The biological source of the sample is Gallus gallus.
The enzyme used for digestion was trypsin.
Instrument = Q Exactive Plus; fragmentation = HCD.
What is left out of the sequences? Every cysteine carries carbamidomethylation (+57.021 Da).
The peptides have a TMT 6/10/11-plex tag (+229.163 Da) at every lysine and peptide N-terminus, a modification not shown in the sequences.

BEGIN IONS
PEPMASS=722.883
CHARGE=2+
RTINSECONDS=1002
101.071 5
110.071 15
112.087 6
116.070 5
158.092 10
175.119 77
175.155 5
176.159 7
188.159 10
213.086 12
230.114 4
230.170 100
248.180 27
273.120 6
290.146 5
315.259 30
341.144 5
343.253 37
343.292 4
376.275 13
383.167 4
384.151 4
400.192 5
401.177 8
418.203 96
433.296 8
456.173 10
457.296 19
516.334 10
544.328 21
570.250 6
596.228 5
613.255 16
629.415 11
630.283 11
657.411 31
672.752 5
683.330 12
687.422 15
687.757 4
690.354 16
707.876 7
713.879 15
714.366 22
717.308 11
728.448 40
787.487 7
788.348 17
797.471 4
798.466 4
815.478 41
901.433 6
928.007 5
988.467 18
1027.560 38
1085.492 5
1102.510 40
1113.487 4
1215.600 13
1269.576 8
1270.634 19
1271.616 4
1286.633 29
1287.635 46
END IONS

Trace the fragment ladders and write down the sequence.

The neutral mass of the precursor (m/z 722.883, 2+) is 1443.751 Da.

y ions read from the C-terminal end; the starting point is water plus a proton (19.018):
y1 175.119: +156.101 = R
y2 290.146: +115.027 = D
y3 418.203: +128.057 = Q
y5 630.283: +212.080 = possibly D + P
y6 717.308: +87.025 = S
y7 788.348: +71.040 = A
y8 901.433: +113.085 = L/I
y9 988.467: +87.034 = S
y10 1102.510: +114.043 = N
Spacing between the final y ion and MH+: 342.25 = L/I with the terminal +229.16

From a start of one proton (1.007), the b ions read from the N-terminal end:
b1 343.253: +342.246 = L/I with the terminal +229.16
b2 457.296: +114.043 = N
b3 544.328: +87.032 = S
b4 657.411: +113.083 = L/I
b5 728.448: +71.037 = A
b6 815.478: +87.030 = S
b8 1027.560: +212.082 = possibly D + P
b10 1270.634: +243.074 = possibly D + Q, or E + N
What remains between the final b ion and the whole peptide (MH+, less water)? 156.11 = R

From these steps alone: LNSLAS[212.082 Da]QDR. L = Leu or Ile.

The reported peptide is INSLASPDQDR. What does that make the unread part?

212.082 Da is PD, whose residues add up to 212.080.
The peptide's calculated mass is 1443.752 Da.

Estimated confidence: almost certain
Explained peaks: 175.119 [y1+] | 290.146 [y2+] | 418.203 [y3+] | 630.283 [y5+] | 717.308 [y6+] | 788.348 [y7+] | 901.433 [y8+] | 988.467 [y9+] | 1102.510 [y10+] | 343.253 [b1+] | 457.296 [b2+] | 544.328 [b3+] | 657.411 [b4+] | 728.448 [b5+] | 815.478 [b6+] | 1027.560 [b8+] | 1270.634 [b10+] | 158.092 [y1-NH3+] | 273.120 [y2-NH3+] | 400.192 [y3-H2O+] | 401.177 [y3-NH3+] | 613.255 [y5-NH3+] | 1085.492 [y10-NH3+] | 797.471 [b6-H2O+] | 315.259 [a1+] | 516.334 [a3+] | 629.415 [a4+] | 787.487 [a6+] | 713.879 [precursor-H2O++] | 714.366 [precursor-NH3++] | 213.086 [int. PD] | 341.144 [int. PDQ] | 456.173 [int. PDQD] | 101.071 [imm(Q)] | 112.087 [imm(R-NH3)] | 230.170 [tag ion]